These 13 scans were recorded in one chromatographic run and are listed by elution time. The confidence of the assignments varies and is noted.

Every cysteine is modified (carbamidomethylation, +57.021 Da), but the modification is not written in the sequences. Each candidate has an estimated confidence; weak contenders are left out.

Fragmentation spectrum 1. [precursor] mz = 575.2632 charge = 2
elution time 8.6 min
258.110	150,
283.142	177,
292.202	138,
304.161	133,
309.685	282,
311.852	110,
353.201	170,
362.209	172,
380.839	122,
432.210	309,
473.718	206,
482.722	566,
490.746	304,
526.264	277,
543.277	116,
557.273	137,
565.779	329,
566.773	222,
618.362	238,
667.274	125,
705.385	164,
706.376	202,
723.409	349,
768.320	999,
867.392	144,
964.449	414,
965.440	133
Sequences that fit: {"ANPVTGSTCDK": 0.90}
Fragment assignments:
mz,ion
283.142,b3
473.718,y9-H2O++
482.722,y9++
543.277,int(PVTGST)
667.274,y6
768.320,y7
867.392,y8
964.449,y9

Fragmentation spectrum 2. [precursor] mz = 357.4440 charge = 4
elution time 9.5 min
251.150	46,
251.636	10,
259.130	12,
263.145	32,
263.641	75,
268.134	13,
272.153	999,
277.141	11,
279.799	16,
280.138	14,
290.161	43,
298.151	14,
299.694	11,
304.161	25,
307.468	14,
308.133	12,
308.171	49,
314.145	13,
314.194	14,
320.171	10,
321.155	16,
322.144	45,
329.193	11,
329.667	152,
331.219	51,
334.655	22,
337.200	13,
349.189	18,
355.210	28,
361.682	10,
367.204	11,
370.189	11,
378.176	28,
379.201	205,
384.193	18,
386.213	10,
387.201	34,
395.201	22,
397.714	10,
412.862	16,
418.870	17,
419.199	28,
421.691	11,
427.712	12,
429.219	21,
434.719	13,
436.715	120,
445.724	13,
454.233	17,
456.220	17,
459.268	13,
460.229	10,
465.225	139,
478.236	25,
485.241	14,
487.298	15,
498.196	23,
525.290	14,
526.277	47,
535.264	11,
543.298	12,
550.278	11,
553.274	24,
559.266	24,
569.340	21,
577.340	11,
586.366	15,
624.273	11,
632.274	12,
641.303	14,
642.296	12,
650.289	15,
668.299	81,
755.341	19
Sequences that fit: none found
Some peaks fit a peptide that may have been co-isolated: GLHSTGDVDPDRR [z=4] - b3 308.171, y2 331.219, b4 395.201, y4 543.298, b6 553.274, b7 668.299

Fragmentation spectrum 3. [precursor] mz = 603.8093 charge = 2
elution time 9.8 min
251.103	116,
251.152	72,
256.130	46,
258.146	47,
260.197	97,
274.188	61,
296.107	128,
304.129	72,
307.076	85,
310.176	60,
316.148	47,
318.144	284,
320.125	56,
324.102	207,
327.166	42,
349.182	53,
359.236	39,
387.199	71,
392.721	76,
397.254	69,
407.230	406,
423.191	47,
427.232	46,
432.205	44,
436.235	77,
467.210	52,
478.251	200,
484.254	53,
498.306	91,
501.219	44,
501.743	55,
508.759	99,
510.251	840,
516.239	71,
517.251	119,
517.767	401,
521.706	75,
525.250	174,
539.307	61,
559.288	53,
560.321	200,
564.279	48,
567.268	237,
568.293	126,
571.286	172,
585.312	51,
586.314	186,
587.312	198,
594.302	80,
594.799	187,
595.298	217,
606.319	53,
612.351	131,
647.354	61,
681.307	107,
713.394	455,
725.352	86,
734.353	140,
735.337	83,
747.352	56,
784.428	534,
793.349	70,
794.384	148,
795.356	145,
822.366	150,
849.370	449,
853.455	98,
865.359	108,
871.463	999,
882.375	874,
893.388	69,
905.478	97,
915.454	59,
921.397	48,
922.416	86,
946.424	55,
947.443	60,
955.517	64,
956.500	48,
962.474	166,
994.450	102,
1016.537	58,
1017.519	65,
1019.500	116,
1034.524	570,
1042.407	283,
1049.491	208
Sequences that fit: {"ATYSATNTHLK": 0.99}
Fragment assignments:
mz,ion
260.197,y2
318.144,b3-H2O
392.721,y7++
397.254,y3
423.191,b4
427.232,y8-H2O++
436.235,y8++
498.306,y4
508.759,y9-H2O++
517.767,y9++
559.288,y10-H2O++
568.293,y10++
594.799,prec-H2O++
595.298,prec-NH3++
612.351,y5
713.394,y6
784.428,y7
793.349,b8-NH3
853.455,y8-H2O
871.463,y8
1034.524,y9
Probably co-isolated: YCSNNCPYK [z=2] - y2 310.176, b2 324.102, y3 407.230, y5 681.307, y7 882.375, y8 1042.407

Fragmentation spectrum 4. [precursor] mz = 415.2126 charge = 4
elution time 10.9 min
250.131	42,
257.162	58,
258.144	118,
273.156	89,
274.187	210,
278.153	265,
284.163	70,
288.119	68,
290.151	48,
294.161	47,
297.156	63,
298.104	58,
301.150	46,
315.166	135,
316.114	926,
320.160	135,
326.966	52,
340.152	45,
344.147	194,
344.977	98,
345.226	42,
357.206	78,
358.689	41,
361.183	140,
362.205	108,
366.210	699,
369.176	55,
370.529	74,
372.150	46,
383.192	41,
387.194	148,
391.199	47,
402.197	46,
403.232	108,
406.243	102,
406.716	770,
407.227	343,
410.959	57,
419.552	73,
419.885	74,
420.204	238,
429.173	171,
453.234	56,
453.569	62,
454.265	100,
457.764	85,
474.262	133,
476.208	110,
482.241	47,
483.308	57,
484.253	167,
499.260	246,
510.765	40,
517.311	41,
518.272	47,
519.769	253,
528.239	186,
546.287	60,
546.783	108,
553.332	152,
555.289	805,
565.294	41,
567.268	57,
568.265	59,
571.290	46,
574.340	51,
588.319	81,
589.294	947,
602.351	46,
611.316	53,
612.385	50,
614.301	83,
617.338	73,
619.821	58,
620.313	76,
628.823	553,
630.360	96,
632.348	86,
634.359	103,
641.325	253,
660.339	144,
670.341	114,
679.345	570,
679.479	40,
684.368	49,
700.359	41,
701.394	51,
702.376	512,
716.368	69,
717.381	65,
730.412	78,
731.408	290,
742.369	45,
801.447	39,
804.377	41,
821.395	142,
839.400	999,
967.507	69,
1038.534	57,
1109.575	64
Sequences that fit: {"SGGVTFAAKPQDHSQK": 0.99}
Fragment assignments:
mz,ion
250.131,y4++
257.162,y2-H2O
258.144,y2-NH3
273.156,a4
290.151,int(FAA)
301.150,b4
315.166,int(GGVT)
320.160,int(TFA)
362.205,y3
370.529,y10+++
391.199,int(TFAA)
402.197,b5
410.959,prec-NH3++++
419.552,y11+++
419.885,y11+++ isotope
420.204,y7++
453.234,y12+++
453.569,y12+++ isotope
482.241,y4-NH3
484.253,y8++
499.260,y4
510.765,y9-H2O++
519.769,y9++
546.287,y10-H2O++
546.783,y10-NH3++
555.289,y10++
571.290,b12-H2O++
614.301,y5
619.821,y11-H2O++
620.313,b7
628.823,y11++
670.341,y12-H2O++
679.345,y12++
821.395,y7-H2O
839.400,y7
967.507,y8
1038.534,y9
1109.575,y10

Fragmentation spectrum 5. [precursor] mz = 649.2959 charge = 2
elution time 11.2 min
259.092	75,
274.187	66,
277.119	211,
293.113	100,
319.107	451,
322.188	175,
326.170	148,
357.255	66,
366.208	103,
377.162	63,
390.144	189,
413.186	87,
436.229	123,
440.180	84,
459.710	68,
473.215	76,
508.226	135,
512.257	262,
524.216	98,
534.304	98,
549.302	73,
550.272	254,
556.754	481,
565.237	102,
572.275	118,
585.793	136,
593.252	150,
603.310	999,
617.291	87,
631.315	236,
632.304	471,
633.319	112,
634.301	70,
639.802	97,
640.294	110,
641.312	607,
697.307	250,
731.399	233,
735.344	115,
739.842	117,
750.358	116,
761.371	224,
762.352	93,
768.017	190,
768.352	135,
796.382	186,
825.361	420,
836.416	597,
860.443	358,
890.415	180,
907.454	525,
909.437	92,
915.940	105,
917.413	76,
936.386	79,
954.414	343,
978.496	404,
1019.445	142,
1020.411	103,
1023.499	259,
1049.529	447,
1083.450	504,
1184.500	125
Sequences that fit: {"LTEEQM[Oxidation]NNFR": 0.99}
Fragment assignments:
mz,ion
322.188,y2
326.170,b3-H2O
390.144,int(QM[Oxidation]N)
413.186,y6++
436.229,y3
550.272,y4
617.291,prec-CH4SO++
640.294,prec-H2O++
697.307,y5
761.371,y6-CH4SO
825.361,y6
890.415,y7-CH4SO
954.414,y7
1019.445,y8-CH4SO
1083.450,y8
1184.500,y9

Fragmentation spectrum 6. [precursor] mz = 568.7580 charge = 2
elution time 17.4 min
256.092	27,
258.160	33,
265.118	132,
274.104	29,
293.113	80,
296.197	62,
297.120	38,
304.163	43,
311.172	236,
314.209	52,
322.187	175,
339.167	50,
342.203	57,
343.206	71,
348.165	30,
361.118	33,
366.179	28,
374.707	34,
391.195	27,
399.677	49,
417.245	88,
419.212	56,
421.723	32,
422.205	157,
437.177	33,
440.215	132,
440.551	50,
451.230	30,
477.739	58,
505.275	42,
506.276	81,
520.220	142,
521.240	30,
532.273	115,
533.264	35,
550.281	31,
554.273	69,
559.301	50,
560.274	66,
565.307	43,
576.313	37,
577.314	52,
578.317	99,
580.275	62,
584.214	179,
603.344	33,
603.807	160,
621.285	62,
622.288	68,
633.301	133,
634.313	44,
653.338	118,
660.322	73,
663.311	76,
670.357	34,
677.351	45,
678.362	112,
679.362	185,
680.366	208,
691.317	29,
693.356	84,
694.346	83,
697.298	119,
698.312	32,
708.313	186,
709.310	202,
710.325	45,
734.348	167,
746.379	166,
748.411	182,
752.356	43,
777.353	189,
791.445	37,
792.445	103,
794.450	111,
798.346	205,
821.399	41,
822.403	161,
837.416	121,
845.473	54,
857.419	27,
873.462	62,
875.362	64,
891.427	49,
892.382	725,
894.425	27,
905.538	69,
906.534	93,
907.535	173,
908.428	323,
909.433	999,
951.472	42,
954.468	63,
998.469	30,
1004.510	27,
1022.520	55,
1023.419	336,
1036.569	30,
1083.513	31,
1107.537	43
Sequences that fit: {"[Gln->pyro-Glu]-QGGITLM[Oxidation]M[Oxidation]DR": 0.90}
Fragment assignments:
mz,ion
311.172,a4
339.167,b4
399.677,y6++
422.205,b5-H2O
437.177,y3
440.215,b5
520.220,y4-CH4SO
584.214,y4
633.301,y5-CH4SO
697.298,y5
734.348,y6-CH4SO
798.346,y6
Probably co-isolated: ASDIHVEPYEKDFR [z=3] - b3 274.104, y2 322.187, y4 565.307, y5 694.346, b7 752.356, y7 954.468, y8 1083.513

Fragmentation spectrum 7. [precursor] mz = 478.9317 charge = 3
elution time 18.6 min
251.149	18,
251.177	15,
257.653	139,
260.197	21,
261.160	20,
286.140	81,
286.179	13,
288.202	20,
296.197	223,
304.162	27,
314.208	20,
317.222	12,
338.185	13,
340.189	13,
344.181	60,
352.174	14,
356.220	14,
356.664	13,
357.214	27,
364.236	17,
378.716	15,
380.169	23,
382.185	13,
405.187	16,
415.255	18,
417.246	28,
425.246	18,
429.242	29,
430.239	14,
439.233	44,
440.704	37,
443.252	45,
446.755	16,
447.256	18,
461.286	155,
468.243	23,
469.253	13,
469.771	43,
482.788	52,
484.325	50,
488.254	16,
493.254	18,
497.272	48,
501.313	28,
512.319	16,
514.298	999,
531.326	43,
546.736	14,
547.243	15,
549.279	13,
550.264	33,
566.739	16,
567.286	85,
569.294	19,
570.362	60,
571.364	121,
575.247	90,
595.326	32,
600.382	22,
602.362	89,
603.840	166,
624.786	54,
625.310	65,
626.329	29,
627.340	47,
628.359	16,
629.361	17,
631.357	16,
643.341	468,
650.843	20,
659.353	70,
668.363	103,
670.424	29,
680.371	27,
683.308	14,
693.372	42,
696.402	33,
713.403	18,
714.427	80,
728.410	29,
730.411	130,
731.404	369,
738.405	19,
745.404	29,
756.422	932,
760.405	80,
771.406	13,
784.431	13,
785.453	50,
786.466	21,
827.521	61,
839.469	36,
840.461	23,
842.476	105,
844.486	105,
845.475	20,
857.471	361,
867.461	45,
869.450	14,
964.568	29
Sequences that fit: {"VEGGQHLNVNVLR": 0.90}
Fragment assignments:
mz,ion
286.140,b3
288.202,y2
352.174,b7-H2O++
482.788,y8++
501.313,y4
595.326,y11-NH3++
600.382,y5
603.840,y11++
659.353,y12-H2O++
668.363,y12++
714.427,y6
827.521,y7
964.568,y8
Probably co-isolated: VTLEPLER [z=2] - y2 304.162, b3 314.208, y3 417.246, b4 443.252, y4 514.298, y5 643.341, y6 756.422, y7 857.471

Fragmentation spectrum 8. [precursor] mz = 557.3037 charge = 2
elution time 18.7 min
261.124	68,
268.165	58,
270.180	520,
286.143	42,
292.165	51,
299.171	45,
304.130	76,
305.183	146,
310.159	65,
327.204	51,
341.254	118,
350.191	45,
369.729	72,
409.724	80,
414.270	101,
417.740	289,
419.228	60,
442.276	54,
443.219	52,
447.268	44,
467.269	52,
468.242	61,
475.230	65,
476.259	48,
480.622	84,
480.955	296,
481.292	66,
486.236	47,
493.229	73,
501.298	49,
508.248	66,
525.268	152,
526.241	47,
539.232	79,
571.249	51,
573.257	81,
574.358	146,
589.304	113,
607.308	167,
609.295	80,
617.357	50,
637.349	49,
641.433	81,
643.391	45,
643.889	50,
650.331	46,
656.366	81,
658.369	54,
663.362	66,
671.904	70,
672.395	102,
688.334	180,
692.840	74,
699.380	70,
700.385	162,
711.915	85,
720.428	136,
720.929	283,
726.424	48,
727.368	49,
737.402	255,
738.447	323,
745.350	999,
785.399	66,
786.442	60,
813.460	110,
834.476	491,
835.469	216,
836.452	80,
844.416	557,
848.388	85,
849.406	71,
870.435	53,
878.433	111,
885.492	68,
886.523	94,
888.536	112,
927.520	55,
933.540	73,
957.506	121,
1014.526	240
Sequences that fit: {"VGLVGYGYASK": 0.90}
Fragment assignments:
mz,ion
270.180,b3
305.183,y3
327.204,int(GLVG)
468.242,y4
508.248,y5-NH3
525.268,y5
688.334,y6
745.350,y7
844.416,y8
957.506,y9
1014.526,y10

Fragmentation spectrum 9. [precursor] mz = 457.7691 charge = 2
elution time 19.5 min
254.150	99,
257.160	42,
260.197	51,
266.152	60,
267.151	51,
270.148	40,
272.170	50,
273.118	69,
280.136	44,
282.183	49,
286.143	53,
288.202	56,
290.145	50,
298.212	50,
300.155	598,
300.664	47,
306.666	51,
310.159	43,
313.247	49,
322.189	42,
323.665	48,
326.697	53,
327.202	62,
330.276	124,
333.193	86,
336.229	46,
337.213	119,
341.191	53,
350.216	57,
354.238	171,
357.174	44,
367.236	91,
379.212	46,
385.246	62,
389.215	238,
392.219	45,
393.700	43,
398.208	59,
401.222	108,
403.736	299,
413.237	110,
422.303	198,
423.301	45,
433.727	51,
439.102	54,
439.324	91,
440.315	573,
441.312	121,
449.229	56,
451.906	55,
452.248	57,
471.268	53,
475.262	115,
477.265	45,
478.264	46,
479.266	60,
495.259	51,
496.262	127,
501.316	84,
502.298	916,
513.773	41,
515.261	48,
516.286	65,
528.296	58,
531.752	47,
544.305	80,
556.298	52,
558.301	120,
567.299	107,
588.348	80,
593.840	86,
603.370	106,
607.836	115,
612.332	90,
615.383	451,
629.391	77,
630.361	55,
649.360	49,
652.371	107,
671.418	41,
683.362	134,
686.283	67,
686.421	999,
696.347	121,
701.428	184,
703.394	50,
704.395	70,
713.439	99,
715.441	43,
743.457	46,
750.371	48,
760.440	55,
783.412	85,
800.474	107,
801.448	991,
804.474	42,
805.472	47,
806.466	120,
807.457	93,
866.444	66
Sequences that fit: {"IDAILVDR": 0.99}
Fragment assignments:
mz,ion
273.118,y2-NH3
290.145,y2
298.212,int(AIL)
300.155,b3
385.246,a4
389.215,y3
392.219,y7-H2O++
401.222,y7++
413.237,b4
502.298,y4
615.383,y5
686.421,y6
801.448,y7

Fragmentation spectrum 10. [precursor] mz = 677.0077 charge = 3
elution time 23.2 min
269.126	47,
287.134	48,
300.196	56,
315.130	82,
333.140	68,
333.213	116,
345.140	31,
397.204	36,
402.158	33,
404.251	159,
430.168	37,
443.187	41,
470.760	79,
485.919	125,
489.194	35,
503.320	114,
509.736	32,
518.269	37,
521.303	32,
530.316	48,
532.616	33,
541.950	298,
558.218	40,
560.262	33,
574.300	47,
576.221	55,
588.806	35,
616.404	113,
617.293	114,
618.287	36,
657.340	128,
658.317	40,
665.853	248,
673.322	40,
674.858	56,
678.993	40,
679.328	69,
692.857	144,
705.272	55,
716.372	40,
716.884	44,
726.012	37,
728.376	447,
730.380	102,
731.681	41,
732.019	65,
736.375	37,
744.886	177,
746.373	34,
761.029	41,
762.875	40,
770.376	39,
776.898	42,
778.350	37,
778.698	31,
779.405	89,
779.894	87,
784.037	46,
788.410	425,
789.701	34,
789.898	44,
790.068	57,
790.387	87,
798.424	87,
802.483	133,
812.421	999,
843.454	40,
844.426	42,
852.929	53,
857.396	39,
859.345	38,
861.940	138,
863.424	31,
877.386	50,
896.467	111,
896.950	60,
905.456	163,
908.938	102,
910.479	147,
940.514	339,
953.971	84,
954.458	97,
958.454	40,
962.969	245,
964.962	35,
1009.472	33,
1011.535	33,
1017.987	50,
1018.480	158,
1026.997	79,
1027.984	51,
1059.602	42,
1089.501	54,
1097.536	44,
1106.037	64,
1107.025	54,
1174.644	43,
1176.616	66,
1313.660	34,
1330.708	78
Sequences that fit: {"LVEYHQM[Oxidation]TAPLIGYYSK": 0.90}
Fragment assignments:
mz,ion
397.204,y3
470.760,y8++
509.736,b8++
560.262,y4
617.293,y5
730.380,y6
762.875,y13++
770.376,b6
843.454,y7
844.426,y14++
908.938,y15++
940.514,y8
958.454,y16++
1011.535,y9
1018.480,b8
1089.501,b9

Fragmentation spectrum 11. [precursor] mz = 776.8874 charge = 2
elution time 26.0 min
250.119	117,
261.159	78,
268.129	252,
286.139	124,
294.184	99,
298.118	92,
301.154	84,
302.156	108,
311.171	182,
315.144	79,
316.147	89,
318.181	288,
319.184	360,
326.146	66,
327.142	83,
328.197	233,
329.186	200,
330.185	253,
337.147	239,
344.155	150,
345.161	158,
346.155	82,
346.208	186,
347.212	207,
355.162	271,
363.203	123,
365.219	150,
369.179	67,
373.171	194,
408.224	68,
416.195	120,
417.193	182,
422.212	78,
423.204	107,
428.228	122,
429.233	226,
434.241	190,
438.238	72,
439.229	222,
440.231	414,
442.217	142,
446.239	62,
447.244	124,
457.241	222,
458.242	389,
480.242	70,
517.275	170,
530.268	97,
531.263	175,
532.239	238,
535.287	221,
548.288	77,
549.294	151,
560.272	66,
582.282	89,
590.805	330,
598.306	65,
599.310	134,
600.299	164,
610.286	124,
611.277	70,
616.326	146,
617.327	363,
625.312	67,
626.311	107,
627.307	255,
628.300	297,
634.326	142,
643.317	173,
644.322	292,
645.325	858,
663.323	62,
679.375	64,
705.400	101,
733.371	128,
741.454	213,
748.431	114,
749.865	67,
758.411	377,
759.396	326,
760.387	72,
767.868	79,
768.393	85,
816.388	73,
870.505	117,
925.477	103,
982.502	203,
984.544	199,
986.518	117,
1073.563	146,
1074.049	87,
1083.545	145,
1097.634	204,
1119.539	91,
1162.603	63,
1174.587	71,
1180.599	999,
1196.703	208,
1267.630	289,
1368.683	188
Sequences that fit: {"SPTSPTGFGQLDAFK": 0.99}
Fragment assignments:
mz,ion
268.129,b3-H2O
286.139,b3
294.184,y2
355.162,b4-H2O
365.219,y3
373.171,b4
446.239,int(FGQL)
480.242,y4
582.282,y11-NH3++
590.805,y11++
600.299,a7
610.286,b7-H2O
625.312,y12-H2O++
628.300,b7
634.326,y12++
733.371,y14++
760.387,y7-H2O
767.868,prec-H2O++
925.477,y8
982.502,y9
1083.545,y10
1162.603,y11-H2O
1180.599,y11
1267.630,y12
1368.683,y13

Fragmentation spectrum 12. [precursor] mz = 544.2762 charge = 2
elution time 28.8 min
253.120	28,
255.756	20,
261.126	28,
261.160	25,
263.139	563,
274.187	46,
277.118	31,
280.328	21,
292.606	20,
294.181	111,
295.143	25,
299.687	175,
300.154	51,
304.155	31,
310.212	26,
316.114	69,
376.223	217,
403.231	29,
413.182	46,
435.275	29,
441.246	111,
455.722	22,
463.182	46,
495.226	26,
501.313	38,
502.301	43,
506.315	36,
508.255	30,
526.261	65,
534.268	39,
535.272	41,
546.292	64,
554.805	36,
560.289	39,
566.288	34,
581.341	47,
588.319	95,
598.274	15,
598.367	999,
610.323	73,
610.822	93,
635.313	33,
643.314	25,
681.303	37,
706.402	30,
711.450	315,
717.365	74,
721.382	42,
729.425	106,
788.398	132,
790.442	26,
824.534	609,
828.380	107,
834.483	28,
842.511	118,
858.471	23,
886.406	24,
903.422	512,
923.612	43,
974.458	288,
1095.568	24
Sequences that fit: {"LADAEFFFK": 0.99}
Fragment assignments:
mz,ion
294.181,y2
300.154,b3
316.114,int(DAE)
441.246,y3
463.182,int(DAEF)
495.226,int(AEFF)
535.272,prec-H2O++
588.319,y4
717.365,y5
788.398,y6
886.406,y7-NH3
903.422,y7
974.458,y8

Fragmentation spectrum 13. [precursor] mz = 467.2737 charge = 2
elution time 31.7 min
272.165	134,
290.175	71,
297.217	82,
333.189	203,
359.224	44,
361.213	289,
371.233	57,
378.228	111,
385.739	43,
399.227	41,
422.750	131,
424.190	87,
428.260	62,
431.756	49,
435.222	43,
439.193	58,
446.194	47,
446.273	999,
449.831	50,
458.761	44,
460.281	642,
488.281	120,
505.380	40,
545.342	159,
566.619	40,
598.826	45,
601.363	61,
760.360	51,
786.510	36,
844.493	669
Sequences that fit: {"VTVTSLTGR": 0.55}
Fragment assignments:
mz,ion
333.189,y3
428.260,y4-H2O
446.273,y4
458.761,prec-NH3++
488.281,b5
601.363,b6

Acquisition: The proteins were cleaved with trypsin. Fragmentation was carried out by HCD, with Orbitrap Exploris 480 as the instrument.